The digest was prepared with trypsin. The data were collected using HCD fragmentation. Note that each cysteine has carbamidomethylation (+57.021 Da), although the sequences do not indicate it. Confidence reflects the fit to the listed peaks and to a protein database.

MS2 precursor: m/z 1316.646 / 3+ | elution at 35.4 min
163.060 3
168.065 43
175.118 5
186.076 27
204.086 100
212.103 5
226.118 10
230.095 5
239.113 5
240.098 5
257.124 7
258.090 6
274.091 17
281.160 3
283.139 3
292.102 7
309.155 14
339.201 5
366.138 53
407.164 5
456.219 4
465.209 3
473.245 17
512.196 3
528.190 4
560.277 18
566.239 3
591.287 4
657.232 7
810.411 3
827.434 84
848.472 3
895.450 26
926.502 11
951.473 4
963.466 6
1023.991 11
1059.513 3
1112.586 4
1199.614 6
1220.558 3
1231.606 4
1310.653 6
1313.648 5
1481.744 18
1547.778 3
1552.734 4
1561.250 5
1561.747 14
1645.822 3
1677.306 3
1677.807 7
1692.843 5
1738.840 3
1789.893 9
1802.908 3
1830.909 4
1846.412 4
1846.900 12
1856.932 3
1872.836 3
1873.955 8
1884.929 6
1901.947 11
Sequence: QQPQLPRPPTTGGSEGAGAAPCPPNPANSWVPGLSPGGSR
Posterior probability: 90%
Other possibilities: none in contention
Modified residues: only the fixed ones
Theoretical neutral mass: 3946.9133 Da
Share of listed intensity explained: 56%
Cleavages seen: 16 of 39
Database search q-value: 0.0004
Observed mass: 3946.916 Da
Residues the ladder does not order: P3-L5, P6-R7, P8-A19, P21-C22, P24-N25, P26-A27, P32-L34, P36-S39
Interpreted peaks: y1 (175.118), int(PN) (212.103), int(QP) (226.118), int(PC-28) (230.095), b2-18 (239.113), b2-17 (240.098), b2 (257.124), int(PC) (258.090), int(NPA) (283.139), int(PPN) (309.155), int(PQL) (339.201), y5-17 (456.219), b4-17 (465.209), y5 (473.245), y6 (560.277), int(PCPPN) (566.239), int(PPNPAN) (591.287), y9-17 (810.411), y9 (827.434), b7 (848.472), y18^2 (895.450), y10 (926.502), b20^2 (951.473), y20^2 (1023.991), y21^2 (1059.513), y11 (1112.586), y12 (1199.614), y13 (1313.648), y15 (1481.744), b31-17^2 (1552.734), b31^2 (1561.250), b31^2+i (1561.747), y35^2 (1677.306), y35^2+i (1677.807), y17 (1692.843), y18 (1789.893), a19 (1802.908), b19 (1830.909), y38^2 (1846.412), y38^2+i (1846.900), a20 (1873.955), b20-17 (1884.929), b20 (1901.947)